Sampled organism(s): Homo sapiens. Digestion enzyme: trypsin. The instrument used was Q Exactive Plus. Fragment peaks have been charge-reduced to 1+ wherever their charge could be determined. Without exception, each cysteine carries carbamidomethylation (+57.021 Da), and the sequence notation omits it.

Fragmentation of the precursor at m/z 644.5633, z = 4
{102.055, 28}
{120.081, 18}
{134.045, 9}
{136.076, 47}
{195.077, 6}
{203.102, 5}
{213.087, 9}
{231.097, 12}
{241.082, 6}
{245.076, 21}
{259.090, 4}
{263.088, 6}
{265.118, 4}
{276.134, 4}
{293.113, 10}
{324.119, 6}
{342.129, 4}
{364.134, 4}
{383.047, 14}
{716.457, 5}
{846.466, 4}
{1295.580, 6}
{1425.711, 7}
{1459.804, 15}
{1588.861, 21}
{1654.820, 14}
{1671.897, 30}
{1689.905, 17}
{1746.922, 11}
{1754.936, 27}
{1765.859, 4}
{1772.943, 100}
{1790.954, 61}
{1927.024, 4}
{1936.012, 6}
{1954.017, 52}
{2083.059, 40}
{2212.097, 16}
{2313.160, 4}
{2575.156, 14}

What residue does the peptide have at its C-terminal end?
That is aspartate (D).

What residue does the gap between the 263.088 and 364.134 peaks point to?
The two peaks differ by 101.046; this matches threonine (T), residue mass 101.048.

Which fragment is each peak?
134.045 y1 +D
263.088 y2 +E
364.134 y3 +T
716.457 b6
1459.804 b12
1588.861 b13 +E
1689.905 b14 +T
1790.954 b15 +T
1954.017 b16 +Y
2083.059 b17 +E
2212.097 b18 +E
2313.160 b19 +T
245.076 y2-H2O
1671.897 b14-H2O
1772.943 b15-H2O
1936.012 b16-H2O
203.102 int. TT
213.087 int. ET-H2O
231.097 int. ET
241.082 int. EE-H2O
259.090 int. EE
265.118 int. TY
293.113 int. YE
102.055 imm E
120.081 imm F
136.076 imm Y

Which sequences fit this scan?
1. HRLVPLLDRPFDETTYEETED (0.99)

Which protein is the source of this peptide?
Serine palmitoyltransferase 2 (SPTLC2, O15270), residues 542 to 562.

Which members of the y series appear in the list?
y1, y2 and y3.